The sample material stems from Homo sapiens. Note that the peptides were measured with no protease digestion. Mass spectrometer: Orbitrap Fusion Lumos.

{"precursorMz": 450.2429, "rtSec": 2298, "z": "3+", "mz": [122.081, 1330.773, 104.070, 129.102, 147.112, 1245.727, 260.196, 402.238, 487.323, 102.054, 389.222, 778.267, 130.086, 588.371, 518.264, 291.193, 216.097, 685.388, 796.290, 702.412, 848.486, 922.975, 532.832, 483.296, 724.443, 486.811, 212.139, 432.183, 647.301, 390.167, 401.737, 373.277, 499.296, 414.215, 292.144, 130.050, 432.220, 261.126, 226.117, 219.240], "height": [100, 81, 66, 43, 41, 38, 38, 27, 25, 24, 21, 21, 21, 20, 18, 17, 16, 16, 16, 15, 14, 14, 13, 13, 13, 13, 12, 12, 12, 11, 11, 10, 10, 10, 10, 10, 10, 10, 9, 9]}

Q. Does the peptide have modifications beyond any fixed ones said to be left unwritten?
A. Yes, the peptide carries oxidation on M2.

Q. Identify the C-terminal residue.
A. K (lysine).

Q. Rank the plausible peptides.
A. KM[Oxidation]LEENTNILK - 0.99

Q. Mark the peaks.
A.
* 102.054 = immonium E
* 129.102 = y1-18
* 130.086 = y1-17
* 147.112 = y1
* 212.139 = b2-64
* 260.196 = y2
* 373.277 = y3
* 389.222 = b3
* 390.167 = internal-M[Oxidation]LE
* 487.323 = y4
* 518.264 = b4
* 588.371 = y5
* 647.301 = b5
* 685.388 = y6-17
* 702.412 = y6

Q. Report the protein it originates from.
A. Tropomodulin-3 (TMOD3, Q9NYL9), residues 307 to 317.

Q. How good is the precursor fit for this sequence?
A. The deviation from the calculated m/z of 450.2429 is +0.1 ppm.

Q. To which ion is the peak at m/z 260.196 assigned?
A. At m/z 260.196 the ion is y2, which denotes the last 2 residues (LK), charge 1+.